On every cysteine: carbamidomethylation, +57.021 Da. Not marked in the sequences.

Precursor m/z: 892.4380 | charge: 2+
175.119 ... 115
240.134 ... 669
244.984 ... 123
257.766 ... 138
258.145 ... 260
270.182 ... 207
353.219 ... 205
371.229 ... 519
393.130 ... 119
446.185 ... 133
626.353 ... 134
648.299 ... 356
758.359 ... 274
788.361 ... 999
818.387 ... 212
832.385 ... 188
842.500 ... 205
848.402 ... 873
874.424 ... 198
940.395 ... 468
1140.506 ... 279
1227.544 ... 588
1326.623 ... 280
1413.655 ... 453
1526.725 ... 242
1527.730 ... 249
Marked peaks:
- 240.13: b2-18
- 258.15: b2
- 353.22: b3-18
- 371.23: b3
- 626.35: b6-18
- 648.30: y6
- 940.40: y8
- 1140.51: y10
- 1227.54: y11
- 1326.62: y12
- 1413.66: y13
- 1526.73: y14
- 1527.73: y14 13C
Proposed peptides:
1. EKLSVSSIYEGSNNEK	90%
Elemental formula: C75H122N20O30; Calculated mass: 1782.8636 Da; Explained intensity: 55%; Neutral mass: 1782.861 Da; Residues the ladder does not order: E1-K2, S7-I8, Y9-E10, G11-K16

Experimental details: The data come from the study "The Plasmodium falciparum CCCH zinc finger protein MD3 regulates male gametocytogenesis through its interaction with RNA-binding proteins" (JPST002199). Conditions of this sample: organism: Plasmodium falciparum. The protein sample was treated with trypsin for digestion. The method of fragmentation was HCD.